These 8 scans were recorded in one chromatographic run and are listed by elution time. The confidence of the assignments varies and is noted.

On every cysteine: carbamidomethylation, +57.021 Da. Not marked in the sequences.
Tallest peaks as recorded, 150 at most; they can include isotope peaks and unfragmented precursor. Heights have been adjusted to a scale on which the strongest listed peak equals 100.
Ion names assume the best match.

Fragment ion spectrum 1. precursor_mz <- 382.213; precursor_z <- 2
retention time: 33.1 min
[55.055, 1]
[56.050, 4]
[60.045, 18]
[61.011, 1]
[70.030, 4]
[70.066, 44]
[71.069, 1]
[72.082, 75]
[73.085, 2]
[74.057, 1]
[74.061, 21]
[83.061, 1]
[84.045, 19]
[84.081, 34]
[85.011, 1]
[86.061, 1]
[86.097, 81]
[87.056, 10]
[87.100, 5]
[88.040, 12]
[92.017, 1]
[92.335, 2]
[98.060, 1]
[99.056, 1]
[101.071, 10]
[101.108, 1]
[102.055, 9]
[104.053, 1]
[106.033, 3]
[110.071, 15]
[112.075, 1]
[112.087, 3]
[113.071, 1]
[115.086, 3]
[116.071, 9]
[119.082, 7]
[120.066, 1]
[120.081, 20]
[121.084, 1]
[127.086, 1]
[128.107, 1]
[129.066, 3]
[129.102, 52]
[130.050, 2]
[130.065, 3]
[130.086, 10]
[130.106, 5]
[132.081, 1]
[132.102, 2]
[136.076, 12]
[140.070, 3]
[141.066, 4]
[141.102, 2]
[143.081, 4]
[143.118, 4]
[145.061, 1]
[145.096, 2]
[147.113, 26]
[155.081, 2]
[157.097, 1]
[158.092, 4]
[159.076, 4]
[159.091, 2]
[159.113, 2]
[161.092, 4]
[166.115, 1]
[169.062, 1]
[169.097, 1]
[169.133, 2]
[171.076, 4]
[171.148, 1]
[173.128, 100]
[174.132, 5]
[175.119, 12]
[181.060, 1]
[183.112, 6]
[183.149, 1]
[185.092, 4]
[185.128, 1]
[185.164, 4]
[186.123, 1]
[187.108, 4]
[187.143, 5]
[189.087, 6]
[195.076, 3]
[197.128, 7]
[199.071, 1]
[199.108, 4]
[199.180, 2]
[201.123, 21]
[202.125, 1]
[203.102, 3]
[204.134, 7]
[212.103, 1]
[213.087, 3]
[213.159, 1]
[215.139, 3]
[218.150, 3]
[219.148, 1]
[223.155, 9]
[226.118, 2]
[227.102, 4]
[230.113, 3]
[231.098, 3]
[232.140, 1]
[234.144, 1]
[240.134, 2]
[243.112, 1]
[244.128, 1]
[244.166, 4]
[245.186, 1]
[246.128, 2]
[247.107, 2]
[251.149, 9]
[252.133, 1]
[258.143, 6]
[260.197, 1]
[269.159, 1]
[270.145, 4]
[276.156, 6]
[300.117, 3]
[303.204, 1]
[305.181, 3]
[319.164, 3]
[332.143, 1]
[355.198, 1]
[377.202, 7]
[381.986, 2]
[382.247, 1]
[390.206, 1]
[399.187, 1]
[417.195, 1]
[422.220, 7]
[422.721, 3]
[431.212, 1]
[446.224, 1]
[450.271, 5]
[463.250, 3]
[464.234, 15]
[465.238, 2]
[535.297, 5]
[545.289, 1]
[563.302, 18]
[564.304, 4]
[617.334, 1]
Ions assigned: y1 +K 147.11; y2 +E 276.16; y3 +T 377.20; y4 +S 464.23; y5 +V 563.30; b2 +SL 201.12; y1-H2O 129.10; y1-NH3 130.09; y2-H2O 258.14; y4-H2O 446.22; y5-H2O 545.29; b2-H2O 183.11; a1 60.05; a2 173.13; int(VS-CO) 159.11; int(ST-CO) 161.09; int(VS-H2O) 169.10; int(ST-H2O) 171.08; int(LV-CO) 185.16; int(VS) 187.11; int(ST) 189.09; int(TE-CO) 203.10; int(TE-H2O) 213.09; int(LV) 213.16; int(TE) 231.10; int(VSTE) 417.20; immonium V 72.08; immonium T 74.06; immonium E-H2O 84.05; immonium K-NH3 84.08; immonium L/I 86.10; immonium K 101.11; immonium E 102.06; immonium V M+1 73.09; immonium L/I M+1 87.10; a2 M+1 174.13; b2 M+1 202.13; y4 M+1 465.24; y5 M+1 564.30
Sequence: SLVSTEK
Probability: 0.85
Alternatives: anything else 0.15

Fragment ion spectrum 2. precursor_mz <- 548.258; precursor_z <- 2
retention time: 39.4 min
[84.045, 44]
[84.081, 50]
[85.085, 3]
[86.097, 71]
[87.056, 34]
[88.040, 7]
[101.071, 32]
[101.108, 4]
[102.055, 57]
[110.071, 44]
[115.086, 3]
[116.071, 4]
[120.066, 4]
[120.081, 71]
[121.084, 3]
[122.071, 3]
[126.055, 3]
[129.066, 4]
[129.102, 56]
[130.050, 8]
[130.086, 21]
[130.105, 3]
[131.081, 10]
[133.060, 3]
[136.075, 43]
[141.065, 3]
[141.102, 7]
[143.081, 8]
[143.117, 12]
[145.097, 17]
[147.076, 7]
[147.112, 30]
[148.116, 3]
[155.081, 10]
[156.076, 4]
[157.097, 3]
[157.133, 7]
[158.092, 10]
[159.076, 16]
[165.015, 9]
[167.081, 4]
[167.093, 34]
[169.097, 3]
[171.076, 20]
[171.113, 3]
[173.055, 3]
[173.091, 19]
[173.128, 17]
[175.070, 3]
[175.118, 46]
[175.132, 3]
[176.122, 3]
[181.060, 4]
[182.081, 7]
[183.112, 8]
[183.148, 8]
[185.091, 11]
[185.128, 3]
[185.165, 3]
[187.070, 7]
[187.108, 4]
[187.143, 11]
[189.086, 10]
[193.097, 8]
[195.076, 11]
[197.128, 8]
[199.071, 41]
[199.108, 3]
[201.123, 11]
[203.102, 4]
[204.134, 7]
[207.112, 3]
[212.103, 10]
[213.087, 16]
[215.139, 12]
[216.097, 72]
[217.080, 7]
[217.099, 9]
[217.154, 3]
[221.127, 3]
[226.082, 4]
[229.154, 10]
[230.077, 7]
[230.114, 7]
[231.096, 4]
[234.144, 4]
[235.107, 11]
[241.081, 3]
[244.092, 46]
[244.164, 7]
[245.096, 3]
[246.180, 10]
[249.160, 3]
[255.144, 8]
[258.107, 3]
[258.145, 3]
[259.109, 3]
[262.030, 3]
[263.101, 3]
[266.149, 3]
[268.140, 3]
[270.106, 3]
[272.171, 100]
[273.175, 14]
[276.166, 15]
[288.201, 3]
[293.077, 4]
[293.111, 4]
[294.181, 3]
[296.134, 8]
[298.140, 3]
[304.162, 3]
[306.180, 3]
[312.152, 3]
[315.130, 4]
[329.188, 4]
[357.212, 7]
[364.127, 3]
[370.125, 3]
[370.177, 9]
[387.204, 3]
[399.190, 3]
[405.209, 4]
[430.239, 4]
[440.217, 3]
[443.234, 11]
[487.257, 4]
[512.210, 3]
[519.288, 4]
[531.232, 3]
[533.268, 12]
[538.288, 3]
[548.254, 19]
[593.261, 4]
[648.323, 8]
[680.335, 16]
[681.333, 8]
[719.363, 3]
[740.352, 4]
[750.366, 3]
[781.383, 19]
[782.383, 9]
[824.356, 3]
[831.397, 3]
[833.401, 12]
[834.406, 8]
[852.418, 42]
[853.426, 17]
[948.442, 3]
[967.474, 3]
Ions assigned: y1 +R 175.12; y2 +T 276.17; y5 +ATA 519.29; y6 +E 648.32; y7 +A 719.36; y9 +GG 833.40; y10 +D 948.44; b2 +FD 263.10; y1-NH3 158.09; y3-H2O 329.19; y4-H2O 430.24; a2 235.11; precursor 2+ 548.25; immonium E-H2O 84.05; immonium D 88.04; immonium E 102.06; immonium F 120.08; immonium F M+1 121.08; y1 M+1 176.12; y9 M+1 834.41
Sequence: FDGGAEATATR
Probability: 0.45
Alternatives: anything else 0.55

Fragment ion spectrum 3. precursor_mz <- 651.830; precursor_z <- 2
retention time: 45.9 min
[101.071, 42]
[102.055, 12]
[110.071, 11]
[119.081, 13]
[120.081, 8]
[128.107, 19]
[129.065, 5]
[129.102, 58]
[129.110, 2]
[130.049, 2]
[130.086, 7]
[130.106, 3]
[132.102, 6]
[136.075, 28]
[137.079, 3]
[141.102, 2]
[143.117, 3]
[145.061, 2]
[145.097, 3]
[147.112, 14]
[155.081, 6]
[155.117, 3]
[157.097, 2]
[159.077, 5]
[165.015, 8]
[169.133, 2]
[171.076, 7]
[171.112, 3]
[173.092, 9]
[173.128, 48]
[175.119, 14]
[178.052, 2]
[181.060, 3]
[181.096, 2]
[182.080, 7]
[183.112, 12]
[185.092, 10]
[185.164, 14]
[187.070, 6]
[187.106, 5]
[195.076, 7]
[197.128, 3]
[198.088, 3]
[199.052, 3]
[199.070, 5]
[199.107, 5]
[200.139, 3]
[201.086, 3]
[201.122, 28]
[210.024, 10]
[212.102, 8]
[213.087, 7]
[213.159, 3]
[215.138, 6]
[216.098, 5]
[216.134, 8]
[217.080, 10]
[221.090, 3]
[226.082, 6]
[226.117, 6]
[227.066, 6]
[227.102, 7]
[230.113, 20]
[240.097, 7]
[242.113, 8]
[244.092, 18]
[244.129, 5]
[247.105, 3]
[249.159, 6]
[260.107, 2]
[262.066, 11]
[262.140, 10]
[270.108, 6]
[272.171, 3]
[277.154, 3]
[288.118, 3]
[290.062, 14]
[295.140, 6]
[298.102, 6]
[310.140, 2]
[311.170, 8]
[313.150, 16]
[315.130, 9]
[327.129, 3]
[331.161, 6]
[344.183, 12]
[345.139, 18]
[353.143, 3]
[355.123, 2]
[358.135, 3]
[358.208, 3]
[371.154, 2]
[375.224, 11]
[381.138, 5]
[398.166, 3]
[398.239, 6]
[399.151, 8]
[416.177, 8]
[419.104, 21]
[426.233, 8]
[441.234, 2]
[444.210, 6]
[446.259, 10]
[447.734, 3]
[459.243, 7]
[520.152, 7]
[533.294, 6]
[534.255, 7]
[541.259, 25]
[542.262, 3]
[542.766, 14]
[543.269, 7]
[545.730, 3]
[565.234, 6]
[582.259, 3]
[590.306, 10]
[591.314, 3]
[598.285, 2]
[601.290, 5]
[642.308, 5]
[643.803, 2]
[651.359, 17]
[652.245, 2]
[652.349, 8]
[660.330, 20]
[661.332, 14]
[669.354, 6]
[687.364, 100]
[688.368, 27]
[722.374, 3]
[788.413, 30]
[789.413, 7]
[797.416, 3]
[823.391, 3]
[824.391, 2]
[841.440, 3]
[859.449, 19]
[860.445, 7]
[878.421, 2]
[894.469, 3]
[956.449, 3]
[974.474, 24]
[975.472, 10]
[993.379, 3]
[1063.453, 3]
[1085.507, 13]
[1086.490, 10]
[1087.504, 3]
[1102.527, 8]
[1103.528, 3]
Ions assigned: y1 +K 147.11; y2 +D 262.14; y6 660.33; y8 +WQ 974.47; b2 +TN 216.10; y1-H2O 129.10; y1-NH3 130.09; y2-H2O 244.13; b2-H2O 198.09; b2-NH3 199.07; b3-H2O 311.17; immonium Q 101.07; immonium F 120.08; y6 M+1 661.33; y8 M+1 975.47
Sequence: TNLWQGPFPDK
Probability: 0.60
Alternatives: anything else 0.40

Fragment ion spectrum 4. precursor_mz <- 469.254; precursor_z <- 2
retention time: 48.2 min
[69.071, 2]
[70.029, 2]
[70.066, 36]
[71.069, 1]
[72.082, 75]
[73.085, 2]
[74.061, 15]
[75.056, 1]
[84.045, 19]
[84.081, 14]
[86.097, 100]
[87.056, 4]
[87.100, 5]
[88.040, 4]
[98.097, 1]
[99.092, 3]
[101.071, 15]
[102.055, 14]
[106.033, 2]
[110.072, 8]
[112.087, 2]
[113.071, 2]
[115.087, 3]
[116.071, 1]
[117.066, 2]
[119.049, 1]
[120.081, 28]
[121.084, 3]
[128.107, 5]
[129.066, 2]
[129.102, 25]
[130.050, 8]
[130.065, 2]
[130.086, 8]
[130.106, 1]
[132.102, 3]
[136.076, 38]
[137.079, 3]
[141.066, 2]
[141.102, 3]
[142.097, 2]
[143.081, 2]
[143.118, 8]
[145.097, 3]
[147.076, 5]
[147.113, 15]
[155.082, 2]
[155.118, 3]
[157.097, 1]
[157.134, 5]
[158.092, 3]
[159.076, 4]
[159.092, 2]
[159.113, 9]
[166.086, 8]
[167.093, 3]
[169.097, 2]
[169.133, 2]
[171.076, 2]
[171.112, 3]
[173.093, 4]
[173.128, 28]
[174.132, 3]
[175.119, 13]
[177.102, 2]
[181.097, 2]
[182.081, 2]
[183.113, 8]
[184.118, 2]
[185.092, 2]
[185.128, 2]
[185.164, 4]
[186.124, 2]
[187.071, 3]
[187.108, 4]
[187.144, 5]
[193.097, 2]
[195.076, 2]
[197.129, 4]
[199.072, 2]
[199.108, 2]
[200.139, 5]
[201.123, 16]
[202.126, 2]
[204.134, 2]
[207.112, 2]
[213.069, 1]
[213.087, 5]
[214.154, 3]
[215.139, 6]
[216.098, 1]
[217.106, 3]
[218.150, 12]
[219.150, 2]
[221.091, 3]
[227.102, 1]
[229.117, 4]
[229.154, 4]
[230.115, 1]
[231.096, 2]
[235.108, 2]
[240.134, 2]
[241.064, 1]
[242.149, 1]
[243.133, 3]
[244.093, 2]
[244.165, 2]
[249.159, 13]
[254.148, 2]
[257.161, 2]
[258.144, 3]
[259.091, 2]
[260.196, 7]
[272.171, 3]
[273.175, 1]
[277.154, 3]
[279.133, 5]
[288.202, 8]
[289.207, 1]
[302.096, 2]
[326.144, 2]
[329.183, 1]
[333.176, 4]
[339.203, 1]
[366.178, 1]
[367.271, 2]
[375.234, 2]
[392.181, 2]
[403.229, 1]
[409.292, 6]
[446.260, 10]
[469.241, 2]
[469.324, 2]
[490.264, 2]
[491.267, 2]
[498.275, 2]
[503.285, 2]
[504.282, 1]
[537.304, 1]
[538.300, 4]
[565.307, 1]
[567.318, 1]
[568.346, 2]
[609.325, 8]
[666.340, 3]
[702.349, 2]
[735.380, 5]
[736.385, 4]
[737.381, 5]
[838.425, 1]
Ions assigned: y1 +K 147.11; y2 +L 260.20; y4 +GE 446.26; y5 +G 503.29; y6 +Y 666.34; y7 +A 737.38; y8 +T 838.43; b2 +VT 201.12; y1-H2O 129.10; y1-NH3 130.09; b2-H2O 183.11; b3-H2O 254.15; a2 173.13; a3 244.17; int(TA-CO) 145.10; int(TA-H2O) 155.08; int(GE-CO) 159.08; int(TA) 173.09; int(GE) 187.07; int(YG-CO) 193.10; int(AY-CO) 207.11; int(EL-CO) 215.14; int(YG) 221.09; int(AY) 235.11; int(EL) 243.13; int(GGE) 244.09; immonium V 72.08; immonium T 74.06; immonium E-H2O 84.05; immonium K-NH3 84.08; immonium L/I 86.10; immonium E 102.06; immonium Y 136.08; immonium V M+1 73.09; immonium L/I M+1 87.10; immonium Y M+1 137.08; a2 M+1 174.13; b2 M+1 202.13
Sequence: VTAYGGELK
Probability: 0.85
Alternatives: anything else 0.15

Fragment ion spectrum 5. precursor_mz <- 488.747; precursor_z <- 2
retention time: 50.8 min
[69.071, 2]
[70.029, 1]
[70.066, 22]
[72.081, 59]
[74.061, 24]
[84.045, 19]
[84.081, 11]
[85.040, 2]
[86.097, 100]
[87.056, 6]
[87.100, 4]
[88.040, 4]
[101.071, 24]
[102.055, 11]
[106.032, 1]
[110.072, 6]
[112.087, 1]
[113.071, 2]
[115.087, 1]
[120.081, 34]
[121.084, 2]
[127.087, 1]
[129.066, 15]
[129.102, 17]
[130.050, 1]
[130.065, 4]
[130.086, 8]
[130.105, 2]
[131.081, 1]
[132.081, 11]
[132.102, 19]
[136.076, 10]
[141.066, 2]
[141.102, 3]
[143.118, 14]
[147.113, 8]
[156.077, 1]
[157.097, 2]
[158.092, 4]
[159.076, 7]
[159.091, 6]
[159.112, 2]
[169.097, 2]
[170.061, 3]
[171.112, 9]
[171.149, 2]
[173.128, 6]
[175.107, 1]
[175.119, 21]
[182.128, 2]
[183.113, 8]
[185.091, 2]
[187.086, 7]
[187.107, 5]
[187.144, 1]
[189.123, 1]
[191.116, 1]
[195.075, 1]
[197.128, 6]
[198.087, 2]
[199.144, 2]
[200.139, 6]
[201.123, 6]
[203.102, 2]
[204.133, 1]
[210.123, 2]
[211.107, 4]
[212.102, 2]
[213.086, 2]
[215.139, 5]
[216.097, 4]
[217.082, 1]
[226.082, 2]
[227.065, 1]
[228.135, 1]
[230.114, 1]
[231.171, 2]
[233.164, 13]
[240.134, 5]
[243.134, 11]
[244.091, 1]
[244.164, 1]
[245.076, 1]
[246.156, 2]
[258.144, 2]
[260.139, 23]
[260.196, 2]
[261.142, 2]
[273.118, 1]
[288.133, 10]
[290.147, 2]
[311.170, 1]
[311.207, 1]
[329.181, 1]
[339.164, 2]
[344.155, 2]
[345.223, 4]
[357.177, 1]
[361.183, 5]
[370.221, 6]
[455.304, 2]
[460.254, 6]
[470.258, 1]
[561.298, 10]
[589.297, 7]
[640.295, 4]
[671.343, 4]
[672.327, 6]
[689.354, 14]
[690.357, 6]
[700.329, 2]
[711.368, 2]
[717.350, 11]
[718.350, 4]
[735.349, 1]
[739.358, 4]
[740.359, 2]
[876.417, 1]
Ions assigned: y1 +R 175.12; y2 +D 290.15; y3 +A 361.18; y4 +V 460.25; y5 +E 589.30; b2 +GL 171.11; b3 +S 258.14; y1-NH3 158.09; y2-NH3 273.12; y3-NH3 344.16; y6-H2O 700.33; b3-H2O 240.13; a2 143.12; immonium V 72.08; immonium E-H2O 84.05; immonium L/I 86.10; immonium D 88.04; immonium E 102.06; immonium R-NH3 112.09; immonium L/I M+1 87.10
Sequence: GLSEEVADR with an M+1 precursor
Probability: 0.85
Alternatives: anything else 0.15

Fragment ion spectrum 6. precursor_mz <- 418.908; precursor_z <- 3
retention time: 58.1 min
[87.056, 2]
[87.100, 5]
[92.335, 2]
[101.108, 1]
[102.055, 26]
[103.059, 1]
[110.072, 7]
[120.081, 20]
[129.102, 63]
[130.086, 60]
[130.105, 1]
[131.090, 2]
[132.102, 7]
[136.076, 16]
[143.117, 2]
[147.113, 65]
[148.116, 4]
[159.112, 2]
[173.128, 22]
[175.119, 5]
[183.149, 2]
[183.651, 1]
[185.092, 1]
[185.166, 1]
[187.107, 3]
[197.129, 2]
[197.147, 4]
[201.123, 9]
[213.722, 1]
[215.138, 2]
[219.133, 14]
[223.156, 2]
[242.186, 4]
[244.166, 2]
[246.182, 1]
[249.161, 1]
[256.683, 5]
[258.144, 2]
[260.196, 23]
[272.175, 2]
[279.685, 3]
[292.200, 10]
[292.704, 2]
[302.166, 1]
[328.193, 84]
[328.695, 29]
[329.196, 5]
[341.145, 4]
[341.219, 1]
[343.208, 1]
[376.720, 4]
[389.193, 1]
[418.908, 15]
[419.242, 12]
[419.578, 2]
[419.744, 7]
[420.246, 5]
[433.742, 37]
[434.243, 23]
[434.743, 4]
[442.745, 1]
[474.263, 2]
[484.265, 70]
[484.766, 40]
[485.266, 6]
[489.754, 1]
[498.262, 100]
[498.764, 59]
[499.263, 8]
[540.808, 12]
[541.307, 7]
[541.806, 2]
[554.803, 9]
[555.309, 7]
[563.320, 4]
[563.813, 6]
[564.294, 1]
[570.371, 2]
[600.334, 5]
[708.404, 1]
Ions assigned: -
Sequence: none found

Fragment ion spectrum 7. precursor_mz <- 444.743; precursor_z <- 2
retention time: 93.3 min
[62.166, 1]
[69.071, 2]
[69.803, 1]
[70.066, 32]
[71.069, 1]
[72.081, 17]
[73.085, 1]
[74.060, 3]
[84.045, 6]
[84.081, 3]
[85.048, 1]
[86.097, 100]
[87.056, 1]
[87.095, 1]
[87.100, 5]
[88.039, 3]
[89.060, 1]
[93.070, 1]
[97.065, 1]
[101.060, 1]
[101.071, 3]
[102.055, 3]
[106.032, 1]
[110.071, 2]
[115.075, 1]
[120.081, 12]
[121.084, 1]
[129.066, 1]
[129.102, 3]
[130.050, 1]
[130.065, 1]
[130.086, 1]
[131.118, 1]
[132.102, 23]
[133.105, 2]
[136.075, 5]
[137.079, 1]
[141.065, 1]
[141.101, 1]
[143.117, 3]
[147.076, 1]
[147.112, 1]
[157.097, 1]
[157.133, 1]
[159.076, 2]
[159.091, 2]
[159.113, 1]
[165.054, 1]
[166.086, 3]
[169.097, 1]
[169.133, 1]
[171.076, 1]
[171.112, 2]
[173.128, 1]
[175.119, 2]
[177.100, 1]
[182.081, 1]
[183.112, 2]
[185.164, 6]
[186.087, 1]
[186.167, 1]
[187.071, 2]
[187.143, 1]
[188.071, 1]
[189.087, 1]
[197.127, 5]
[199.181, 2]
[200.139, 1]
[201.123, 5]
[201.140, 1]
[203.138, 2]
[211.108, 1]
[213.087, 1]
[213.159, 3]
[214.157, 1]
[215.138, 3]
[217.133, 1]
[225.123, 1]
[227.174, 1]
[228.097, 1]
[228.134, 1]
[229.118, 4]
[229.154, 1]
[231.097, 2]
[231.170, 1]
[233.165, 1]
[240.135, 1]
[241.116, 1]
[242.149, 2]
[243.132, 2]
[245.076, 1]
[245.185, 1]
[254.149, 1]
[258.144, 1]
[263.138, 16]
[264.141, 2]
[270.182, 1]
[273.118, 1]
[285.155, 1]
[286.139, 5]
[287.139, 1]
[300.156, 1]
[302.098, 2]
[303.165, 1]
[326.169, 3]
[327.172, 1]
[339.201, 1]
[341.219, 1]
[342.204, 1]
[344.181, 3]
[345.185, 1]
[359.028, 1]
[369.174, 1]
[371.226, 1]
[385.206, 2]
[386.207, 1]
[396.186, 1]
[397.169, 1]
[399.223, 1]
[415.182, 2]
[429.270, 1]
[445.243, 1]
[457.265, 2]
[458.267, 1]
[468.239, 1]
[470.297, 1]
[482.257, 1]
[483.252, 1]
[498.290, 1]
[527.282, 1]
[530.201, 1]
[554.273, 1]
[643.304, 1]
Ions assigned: -
Sequence: no peptide assigned

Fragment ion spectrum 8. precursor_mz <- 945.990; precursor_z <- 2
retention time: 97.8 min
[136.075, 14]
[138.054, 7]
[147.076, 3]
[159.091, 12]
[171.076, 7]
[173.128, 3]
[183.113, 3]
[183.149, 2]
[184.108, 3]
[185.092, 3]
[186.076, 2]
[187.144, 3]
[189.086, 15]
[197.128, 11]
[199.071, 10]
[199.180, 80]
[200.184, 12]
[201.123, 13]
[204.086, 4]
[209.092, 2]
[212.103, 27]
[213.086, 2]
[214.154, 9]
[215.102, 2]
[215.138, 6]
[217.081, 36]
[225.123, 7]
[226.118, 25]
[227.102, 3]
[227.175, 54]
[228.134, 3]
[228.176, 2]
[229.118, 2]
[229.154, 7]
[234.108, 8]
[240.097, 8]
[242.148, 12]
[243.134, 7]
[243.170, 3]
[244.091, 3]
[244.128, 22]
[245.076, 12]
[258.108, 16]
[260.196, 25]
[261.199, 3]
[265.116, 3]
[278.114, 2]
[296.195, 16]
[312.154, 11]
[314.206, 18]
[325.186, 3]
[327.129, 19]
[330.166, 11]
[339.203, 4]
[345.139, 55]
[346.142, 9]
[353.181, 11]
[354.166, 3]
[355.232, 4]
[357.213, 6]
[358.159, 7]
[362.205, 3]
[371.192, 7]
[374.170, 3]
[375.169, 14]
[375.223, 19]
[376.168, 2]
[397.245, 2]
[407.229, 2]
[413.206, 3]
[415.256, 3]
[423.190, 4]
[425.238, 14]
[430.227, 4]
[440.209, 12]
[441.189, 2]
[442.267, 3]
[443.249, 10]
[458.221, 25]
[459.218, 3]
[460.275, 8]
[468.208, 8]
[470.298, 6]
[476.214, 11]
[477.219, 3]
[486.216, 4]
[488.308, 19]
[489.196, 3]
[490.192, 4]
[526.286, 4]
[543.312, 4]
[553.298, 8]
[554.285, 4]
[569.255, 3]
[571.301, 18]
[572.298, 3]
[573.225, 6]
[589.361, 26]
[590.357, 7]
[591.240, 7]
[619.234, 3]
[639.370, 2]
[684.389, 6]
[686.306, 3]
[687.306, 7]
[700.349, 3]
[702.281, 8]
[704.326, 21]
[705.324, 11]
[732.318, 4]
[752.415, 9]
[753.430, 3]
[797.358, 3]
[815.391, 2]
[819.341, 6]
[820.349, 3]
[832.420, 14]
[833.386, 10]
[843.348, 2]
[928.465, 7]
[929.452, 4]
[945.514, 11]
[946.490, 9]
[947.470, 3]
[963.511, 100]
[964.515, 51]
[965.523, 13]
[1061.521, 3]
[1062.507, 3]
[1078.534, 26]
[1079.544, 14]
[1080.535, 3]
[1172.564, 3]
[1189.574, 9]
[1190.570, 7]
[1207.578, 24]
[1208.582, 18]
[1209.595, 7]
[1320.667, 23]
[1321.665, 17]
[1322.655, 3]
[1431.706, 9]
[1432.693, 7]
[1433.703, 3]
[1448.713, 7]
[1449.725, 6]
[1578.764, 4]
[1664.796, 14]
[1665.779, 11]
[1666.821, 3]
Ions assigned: -
Sequence: no confident match

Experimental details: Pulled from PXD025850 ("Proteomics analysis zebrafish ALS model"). The sample was prepared from Danio rerio. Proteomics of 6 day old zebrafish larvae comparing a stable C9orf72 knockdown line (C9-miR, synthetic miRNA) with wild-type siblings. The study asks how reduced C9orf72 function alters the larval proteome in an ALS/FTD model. Larvae lysed, TCA/acetone precipitation, urea, DTT reduction, iodoacetamide alkylation, trypsin digestion, C18 ZipTip cleanup; Easy-nLC II nanoLC on C18 column coupled to Q Exactive, data-dependent top17, 140 min gradient. Experimental condition: material: whole larvae; time: 6 days post fertilization. Peptides were generated by digestion with trypsin. Instrument: Q Exactive.